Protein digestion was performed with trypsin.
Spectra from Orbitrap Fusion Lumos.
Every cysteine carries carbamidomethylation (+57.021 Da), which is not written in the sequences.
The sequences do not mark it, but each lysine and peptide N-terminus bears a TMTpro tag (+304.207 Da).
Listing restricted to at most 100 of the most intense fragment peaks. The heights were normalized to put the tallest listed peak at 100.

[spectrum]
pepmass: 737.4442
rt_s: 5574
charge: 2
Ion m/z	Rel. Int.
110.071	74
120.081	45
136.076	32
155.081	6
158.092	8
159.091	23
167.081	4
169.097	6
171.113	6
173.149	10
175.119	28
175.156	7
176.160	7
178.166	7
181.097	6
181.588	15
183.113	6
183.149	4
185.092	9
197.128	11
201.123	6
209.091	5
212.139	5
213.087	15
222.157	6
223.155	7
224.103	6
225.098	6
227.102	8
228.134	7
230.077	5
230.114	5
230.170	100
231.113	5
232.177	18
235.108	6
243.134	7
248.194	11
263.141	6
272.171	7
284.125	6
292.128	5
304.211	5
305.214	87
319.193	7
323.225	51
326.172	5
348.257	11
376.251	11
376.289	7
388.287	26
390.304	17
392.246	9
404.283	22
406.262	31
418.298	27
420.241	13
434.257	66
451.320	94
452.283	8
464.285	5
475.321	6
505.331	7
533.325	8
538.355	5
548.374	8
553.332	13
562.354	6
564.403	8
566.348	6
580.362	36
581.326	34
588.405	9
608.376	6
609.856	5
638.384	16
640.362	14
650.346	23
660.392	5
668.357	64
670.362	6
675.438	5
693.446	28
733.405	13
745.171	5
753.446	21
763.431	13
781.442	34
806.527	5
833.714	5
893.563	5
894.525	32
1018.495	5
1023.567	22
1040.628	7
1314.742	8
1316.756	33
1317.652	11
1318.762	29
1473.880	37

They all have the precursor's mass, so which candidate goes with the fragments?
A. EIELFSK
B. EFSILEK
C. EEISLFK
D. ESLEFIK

B, EFSILEK.

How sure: confident
Peak labels: immonium F 120.081; tag ion 305.214; a1+ 406.262; b1+ 434.257; y1+ 451.320; a2+ 553.332; y2-H2O+ 562.354; y2+ 580.362; b2+ 581.326; a3+ 640.362; b3-H2O+ 650.346; b3+ 668.357; y3-H2O+ 675.438; y3+ 693.446; a4+ 753.446; b4-H2O+ 763.431; b4+ 781.442; y4+ 806.527; y5+ 893.563; b5+ 894.525; b6+ 1023.567; y6+ 1040.628; precursor+ 1473.880